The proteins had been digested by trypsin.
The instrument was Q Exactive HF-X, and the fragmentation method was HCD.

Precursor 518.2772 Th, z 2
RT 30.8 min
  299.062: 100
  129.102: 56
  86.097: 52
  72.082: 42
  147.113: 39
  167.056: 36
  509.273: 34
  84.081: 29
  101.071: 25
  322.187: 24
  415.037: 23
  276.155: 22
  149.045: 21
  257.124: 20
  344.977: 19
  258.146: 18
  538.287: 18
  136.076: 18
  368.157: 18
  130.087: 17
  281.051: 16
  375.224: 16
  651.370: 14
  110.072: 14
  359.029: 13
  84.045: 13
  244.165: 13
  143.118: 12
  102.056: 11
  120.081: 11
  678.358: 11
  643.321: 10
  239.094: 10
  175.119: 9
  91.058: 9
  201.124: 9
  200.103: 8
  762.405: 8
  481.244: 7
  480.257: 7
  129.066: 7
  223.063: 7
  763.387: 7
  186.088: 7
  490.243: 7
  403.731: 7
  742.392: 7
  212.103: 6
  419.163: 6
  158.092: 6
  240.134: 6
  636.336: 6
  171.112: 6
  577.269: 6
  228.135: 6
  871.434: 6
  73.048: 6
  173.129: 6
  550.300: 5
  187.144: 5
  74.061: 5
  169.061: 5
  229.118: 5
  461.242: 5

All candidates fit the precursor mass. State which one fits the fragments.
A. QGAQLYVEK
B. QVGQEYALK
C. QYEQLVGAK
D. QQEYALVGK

Answer: A
Tally of matched b and y ions: 7 for A, 2 for B, 2 for C and 3 for D.

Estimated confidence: firm, 99%
Interpreted peaks: 72.082 [imm(V)] | 84.045 [imm(E-H2O)] | 84.081 [imm(K-NH3)] | 86.097 [imm(L/I)] | 101.071 [a1] | 102.056 [imm(E)] | 129.066 [int(GA)] | 129.102 [y1-H2O] | 130.087 [y1-NH3] | 136.076 [imm(Y)] | 147.113 [y1] | 158.092 [a2] | 169.061 [b2-NH3] | 186.088 [b2] | 200.103 [int(AQ)] | 201.124 [int(VE-CO)] | 229.118 [int(VE)] | 257.124 [b3] | 258.146 [y2-H2O] | 276.155 [y2] | 368.157 [b4-NH3] | 375.224 [y3] | 480.257 [b5-H2O] | 481.244 [b5-NH3] | 509.273 [precursor-H2O²⁺] | 538.287 [y4] | 643.321 [b6-H2O] | 651.370 [y5] | 742.392 [b7-H2O] | 762.405 [y6-NH3] | 871.434 [b8-H2O]